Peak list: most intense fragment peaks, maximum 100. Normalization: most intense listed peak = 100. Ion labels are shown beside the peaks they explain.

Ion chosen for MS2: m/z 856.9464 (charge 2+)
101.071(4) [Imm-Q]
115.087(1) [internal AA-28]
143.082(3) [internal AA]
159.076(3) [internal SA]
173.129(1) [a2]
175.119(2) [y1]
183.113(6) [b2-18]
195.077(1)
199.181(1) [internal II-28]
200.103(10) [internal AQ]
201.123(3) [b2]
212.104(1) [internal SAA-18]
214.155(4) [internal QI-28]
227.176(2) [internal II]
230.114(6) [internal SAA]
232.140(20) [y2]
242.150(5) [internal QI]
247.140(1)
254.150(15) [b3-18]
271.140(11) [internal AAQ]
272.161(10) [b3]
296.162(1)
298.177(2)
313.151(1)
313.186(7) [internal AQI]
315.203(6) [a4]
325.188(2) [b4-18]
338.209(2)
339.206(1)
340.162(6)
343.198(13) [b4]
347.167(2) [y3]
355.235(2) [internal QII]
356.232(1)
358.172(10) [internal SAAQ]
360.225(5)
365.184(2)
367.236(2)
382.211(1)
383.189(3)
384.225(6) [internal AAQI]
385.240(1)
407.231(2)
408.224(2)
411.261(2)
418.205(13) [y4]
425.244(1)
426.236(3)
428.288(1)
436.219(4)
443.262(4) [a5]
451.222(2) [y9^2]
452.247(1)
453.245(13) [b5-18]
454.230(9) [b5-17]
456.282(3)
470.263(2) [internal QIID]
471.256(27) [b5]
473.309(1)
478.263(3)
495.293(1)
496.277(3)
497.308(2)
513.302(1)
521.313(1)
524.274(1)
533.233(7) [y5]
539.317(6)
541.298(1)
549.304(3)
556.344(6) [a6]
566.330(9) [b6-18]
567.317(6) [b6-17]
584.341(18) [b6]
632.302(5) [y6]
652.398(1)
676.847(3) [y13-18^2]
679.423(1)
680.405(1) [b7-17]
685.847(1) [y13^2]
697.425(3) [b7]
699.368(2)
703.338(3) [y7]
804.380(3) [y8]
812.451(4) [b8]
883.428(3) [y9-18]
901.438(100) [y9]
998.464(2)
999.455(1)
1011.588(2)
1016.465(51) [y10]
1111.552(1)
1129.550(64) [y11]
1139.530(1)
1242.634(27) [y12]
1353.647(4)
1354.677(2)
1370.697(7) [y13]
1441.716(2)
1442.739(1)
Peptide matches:
1. LSAAQIIDPTAVDADGR (confidence 99%)
PTMs: none
Elemental formula: C72H121N21O27
Mass error: +2.4 ppm
Explained intensity: 85%
Cleavages seen: 15 of 16
Source protein: Transcription elongation factor GreA (greA, A0AAW9D4C5)
Location: 69-85
Species: Burkholderia thailandensis
Measured neutral mass: 1711.878 Da
Order not shown by the fragments: L1-S2

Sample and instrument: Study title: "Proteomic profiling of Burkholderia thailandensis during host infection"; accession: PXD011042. Species listed for the study: Homo sapiens and Burkholderia thailandensis. Conditions of this sample: extract: total lysate (input); fraction: gel band 9. Proteolysis was carried out with trypsin. Instrument of acquisition: Q Exactive.